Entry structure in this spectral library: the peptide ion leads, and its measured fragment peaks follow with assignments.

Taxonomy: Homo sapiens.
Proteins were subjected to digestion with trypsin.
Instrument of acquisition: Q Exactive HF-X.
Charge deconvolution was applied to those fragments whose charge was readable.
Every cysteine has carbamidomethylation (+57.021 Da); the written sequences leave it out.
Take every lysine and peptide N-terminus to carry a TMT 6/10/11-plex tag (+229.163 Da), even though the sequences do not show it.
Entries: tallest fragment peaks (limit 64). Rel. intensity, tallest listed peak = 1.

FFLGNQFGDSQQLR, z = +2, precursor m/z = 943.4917
Masse 101.071 Int. 0.08 imm Q
Masse 102.055 Int. 0.05
Masse 110.072 Int. 0.11
Masse 112.087 Int. 0.04 imm R-NH3
Masse 115.087 Int. 0.03
Masse 116.071 Int. 0.04
Masse 120.081 Int. 0.13 imm F
Masse 136.076 Int. 0.12
Masse 158.093 Int. 0.08 y1-NH3
Masse 159.092 Int. 0.07
Masse 173.150 Int. 0.06
Masse 175.120 Int. 0.34 y1
Masse 175.157 Int. 0.03
Masse 176.160 Int. 0.05
Masse 185.093 Int. 0.03
Masse 186.154 Int. 0.05
Masse 188.160 Int. 0.07
Masse 197.129 Int. 0.04
Masse 199.108 Int. 0.04
Masse 213.088 Int. 0.04
Masse 215.140 Int. 0.03
Masse 216.099 Int. 0.05 internal SQ
Masse 226.119 Int. 0.04
Masse 227.103 Int. 0.05
Masse 230.171 Int. 1.00 whole tag
Masse 248.182 Int. 0.07
Masse 271.174 Int. 0.06 y2-NH3
Masse 288.204 Int. 0.06 y2
Masse 290.147 Int. 0.05
Masse 313.246 Int. 0.03
Masse 344.158 Int. 0.04 internal SQQ
Masse 349.245 Int. 0.22 a1
Masse 376.277 Int. 0.04
Masse 377.240 Int. 0.44 b1
Masse 381.226 Int. 0.03
Masse 399.237 Int. 0.03 y3-NH3
Masse 416.263 Int. 0.03 y3
Masse 496.314 Int. 0.12 a2
Masse 502.227 Int. 0.04
Masse 524.309 Int. 0.33 b2
Masse 609.398 Int. 0.05 a3
Masse 631.354 Int. 0.47 y5
Masse 637.393 Int. 0.14 b3
Masse 694.415 Int. 0.08 b4
Masse 795.451 Int. 0.03
Masse 803.403 Int. 0.04 y7
Masse 808.459 Int. 0.10 b5
Masse 816.434 Int. 0.03
Masse 825.484 Int. 0.04
Masse 887.470 Int. 0.03
Masse 936.517 Int. 0.10 b6
Masse 958.509 Int. 0.03
Masse 1083.584 Int. 0.03 b7
Masse 1192.573 Int. 0.03 y10
Masse 1249.595 Int. 0.14 y11
Masse 1255.634 Int. 0.07 b9
Masse 1362.681 Int. 0.08 y12
Masse 1510.752 Int. 0.09
Masse 1657.822 Int. 0.04
Masse 1713.835 Int. 0.04
Masse 1728.856 Int. 0.10
Masse 1730.860 Int. 0.19
Masse 1869.962 Int. 0.04
Masse 1886.983 Int. 0.29
Confidence: near certain

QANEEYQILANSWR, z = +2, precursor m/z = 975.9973
Masse 101.071 Int. 0.05 imm Q
Masse 110.071 Int. 0.07
Masse 112.087 Int. 0.05 imm R-NH3
Masse 120.081 Int. 0.04
Masse 136.076 Int. 0.24 imm Y
Masse 158.093 Int. 0.10 y1-NH3
Masse 159.092 Int. 0.14 imm W
Masse 173.150 Int. 0.10
Masse 175.119 Int. 0.40 y1
Masse 175.157 Int. 0.05
Masse 176.160 Int. 0.07
Masse 186.088 Int. 0.04 internal AN
Masse 186.153 Int. 0.06
Masse 188.160 Int. 0.09
Masse 230.171 Int. 0.87 whole tag
Masse 246.124 Int. 0.04 internal SW-CO
Masse 247.197 Int. 0.09
Masse 274.119 Int. 0.06 internal SW
Masse 292.130 Int. 0.10 internal YQ
Masse 327.146 Int. 0.03
Masse 330.235 Int. 0.35 a1
Masse 344.173 Int. 0.10 y2-NH3
Masse 358.230 Int. 0.61 b1
Masse 361.199 Int. 0.09 y2
Masse 401.272 Int. 0.07 a2
Masse 414.177 Int. 0.03
Masse 429.267 Int. 0.20 b2
Masse 431.205 Int. 0.05 y3-NH3
Masse 448.231 Int. 0.08 y3
Masse 515.315 Int. 0.04 a3
Masse 543.311 Int. 0.14 b3
Masse 545.247 Int. 0.07 y4-NH3
Masse 562.275 Int. 0.07 y4
Masse 633.312 Int. 0.12 y5
Masse 644.359 Int. 0.08 a4
Masse 672.353 Int. 0.20 b4
Masse 746.397 Int. 0.12 y6
Masse 773.402 Int. 0.07 a5
Masse 801.397 Int. 0.38 b5
Masse 859.481 Int. 0.03 y7
Masse 860.484 Int. 0.05
Masse 862.384 Int. 0.04
Masse 863.387 Int. 0.06
Masse 936.466 Int. 0.04 a6
Masse 964.460 Int. 0.08 b6
Masse 965.463 Int. 0.14
Masse 967.495 Int. 0.04 prec-NH3 2+
Masse 988.543 Int. 0.05
Masse 1064.523 Int. 0.06 a7
Masse 1092.519 Int. 0.33 b7
Masse 1150.604 Int. 0.15 y9
Masse 1205.604 Int. 0.16 b8
Masse 1279.646 Int. 0.12 y10
Masse 1319.689 Int. 0.07
Masse 1409.692 Int. 0.07
Masse 1523.736 Int. 0.11
Masse 1594.772 Int. 0.20
Masse 1704.803 Int. 0.04
Masse 1722.829 Int. 0.05
Masse 1776.845 Int. 0.08
Masse 1779.851 Int. 0.05
Masse 1794.868 Int. 0.61
Masse 1934.971 Int. 0.20
Masse 1951.996 Int. 1.00
Confidence: near certain